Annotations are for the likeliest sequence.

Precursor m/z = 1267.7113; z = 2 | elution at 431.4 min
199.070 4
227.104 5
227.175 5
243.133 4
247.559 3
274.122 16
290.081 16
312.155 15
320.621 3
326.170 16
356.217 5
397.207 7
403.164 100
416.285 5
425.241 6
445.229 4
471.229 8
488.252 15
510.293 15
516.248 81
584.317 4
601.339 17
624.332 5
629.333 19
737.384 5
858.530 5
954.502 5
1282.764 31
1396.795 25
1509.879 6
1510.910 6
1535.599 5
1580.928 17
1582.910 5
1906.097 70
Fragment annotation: 227.10 is internal PE | 227.18 is internal LL | 243.13 is internal EL | 274.12 is b2 | 290.08 is internal C[Carbamidomethyl]E | 312.16 is internal PDV | 326.17 is internal PEV | 356.22 is internal ELL | 397.21 is internal PEVA | 403.16 is b3 | 416.29 is y4 | 425.24 is internal PDVI | 488.25 is a4 | 510.29 is internal PEVAI | 516.25 is b4 | 601.34 is a5 | 624.33 is internal PEVAIN | 629.33 is b5 | 858.53 is y8 | 954.50 is b8 | 1282.76 is y12 | 1396.80 is y13 | 1509.88 is y14 | 1580.93 is y15 | 1906.10 is y18
Candidate: IC[Carbamidomethyl]ELLPEVAINPDVIESLIGVLK
Match confidence: 90%
PTMs: carbamidomethylation on C2
Chemical formula: C115H196N26O35S
Calculated mass: 2533.4077 Da
Bond coverage: 10 of 22
Measured neutral mass: 2533.408 Da

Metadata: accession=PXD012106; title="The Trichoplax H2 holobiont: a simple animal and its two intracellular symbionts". Organism(s): Trichoplax sp. H2. Protein cleavage by trypsin. Spectra were recorded on Q Exactive using HCD fragmentation.